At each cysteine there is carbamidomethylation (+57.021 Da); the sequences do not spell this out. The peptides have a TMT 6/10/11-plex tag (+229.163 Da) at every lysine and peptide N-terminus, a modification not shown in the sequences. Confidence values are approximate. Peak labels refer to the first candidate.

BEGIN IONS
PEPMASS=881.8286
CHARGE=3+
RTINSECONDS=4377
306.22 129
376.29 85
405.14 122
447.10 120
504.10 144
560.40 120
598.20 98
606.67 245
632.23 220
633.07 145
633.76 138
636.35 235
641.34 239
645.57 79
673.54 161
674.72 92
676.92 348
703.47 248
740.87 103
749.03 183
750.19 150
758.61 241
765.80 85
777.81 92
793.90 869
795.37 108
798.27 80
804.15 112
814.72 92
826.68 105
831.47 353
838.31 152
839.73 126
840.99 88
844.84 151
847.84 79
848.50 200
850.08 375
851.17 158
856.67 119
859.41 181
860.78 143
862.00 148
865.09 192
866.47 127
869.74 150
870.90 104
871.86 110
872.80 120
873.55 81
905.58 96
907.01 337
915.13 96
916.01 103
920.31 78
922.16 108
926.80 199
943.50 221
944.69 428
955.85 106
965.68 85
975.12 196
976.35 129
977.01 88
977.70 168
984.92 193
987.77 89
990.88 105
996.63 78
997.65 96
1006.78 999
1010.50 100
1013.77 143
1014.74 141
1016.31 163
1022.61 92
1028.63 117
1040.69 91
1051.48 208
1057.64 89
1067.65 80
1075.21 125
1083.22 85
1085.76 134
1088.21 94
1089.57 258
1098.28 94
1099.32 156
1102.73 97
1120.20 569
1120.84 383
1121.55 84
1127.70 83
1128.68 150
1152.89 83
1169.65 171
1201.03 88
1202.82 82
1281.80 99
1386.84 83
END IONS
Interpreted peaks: 1006.78 [b16^2], 793.90 [b12^2], 1120.20 [b18^2], 944.69 [y8], 831.47 [y7], 676.92 [b10^2], 907.01 [b14^2], 703.47 [y6], 758.61 [b11^2], 943.50 [b6], 632.23 [y5], 1169.65 [b19^2], 1128.68 [y10], 306.22 [y2], 405.14 [y3], 560.40 [a3], 1028.63 [y18^2], 1281.80 [b9], 1022.61 [b7-H2O], 1040.69 [b7], 1057.64 [y9]
Putative IDs:
1) NMLLQNPQLAYALLQAQVVMR	high
Modified residues: only the fixed ones; Molecular formula: C115[13C]4H200N31[15N]O31S2; Calculated mass: 2642.4603 Da; Precursor mass error: +1.4 ppm; Backbone bonds with an ion: 13 of 20; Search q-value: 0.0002; Observed mass: 2642.464 Da

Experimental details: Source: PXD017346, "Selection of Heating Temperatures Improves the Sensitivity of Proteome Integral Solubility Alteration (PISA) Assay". Biological source: Homo sapiens. For digestion, trypsin was used. Note that the data were acquired on Orbitrap Fusion with CID fragmentation. Fragments were measured at unit resolution, so match them within 0.5 m/z.